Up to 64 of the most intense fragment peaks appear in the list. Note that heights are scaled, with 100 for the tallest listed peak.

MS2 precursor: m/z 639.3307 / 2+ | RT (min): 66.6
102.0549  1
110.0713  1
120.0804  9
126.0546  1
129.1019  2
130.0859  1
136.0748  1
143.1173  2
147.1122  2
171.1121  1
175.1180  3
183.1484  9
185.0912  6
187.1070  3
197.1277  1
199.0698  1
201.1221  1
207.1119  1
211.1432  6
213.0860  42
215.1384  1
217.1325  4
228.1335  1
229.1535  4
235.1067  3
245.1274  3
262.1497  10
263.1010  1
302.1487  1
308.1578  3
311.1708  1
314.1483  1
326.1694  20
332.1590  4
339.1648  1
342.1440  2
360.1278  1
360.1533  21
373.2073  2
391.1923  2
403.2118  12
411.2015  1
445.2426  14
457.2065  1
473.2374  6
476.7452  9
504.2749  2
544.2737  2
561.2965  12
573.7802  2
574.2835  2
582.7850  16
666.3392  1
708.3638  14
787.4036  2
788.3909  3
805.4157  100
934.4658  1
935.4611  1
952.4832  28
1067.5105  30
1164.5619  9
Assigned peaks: {"805.4157": "y7", "213.0860": "int(PD)", "1067.5105": "y9", "952.4832": "y8", "360.1533": "int(PDF)", "326.1694": "b3", "582.7850": "y10++", "445.2426": "a4", "708.3638": "y6", "403.2118": "y7++", "561.2965": "y5", "262.1497": "y2", "183.1484": "a2", "120.0804": "F immonium", "1164.5619": "y10", "476.7452": "y8++", "211.1432": "b2", "473.2374": "b4", "185.0912": "int(PD-CO)", "217.1325": "int(FP-CO)", "788.3909": "y7-NH3", "235.1067": "int(DF-CO)", "175.1180": "y1", "308.1578": "b3-H2O", "245.1274": "int(FP)", "391.1923": "y3", "787.4036": "y7-H2O", "143.1173": "int(GL-CO)", "544.2737": "y5-NH3", "574.2835": "y10-H2O++ M+1", "573.7802": "y10-H2O++", "504.2749": "y4", "102.0549": "E immonium", "457.2065": "int(PDFP)", "935.4611": "y8-NH3", "171.1121": "int(GL)", "263.1010": "int(DF)", "934.4658": "y8-H2O", "302.1487": "int(PFG)"}
Top hit: LPDFPFGLESR (prob. 0.99)
Mods: none | Chemical formula: C60H88N14O17 | Precursor mass error: +1.3 ppm | Explained intensity: 92% | Measured neutral mass: 1276.647 Da | Specificity: one end was not made by the enzyme

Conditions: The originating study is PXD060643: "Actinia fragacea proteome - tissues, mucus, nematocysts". This one is from Actinia fragacea. Recorded for this sample: extract: SDT buffer protein extract, trypsin digest. Protease used: trypsin. The instrument used was Q Exactive HF.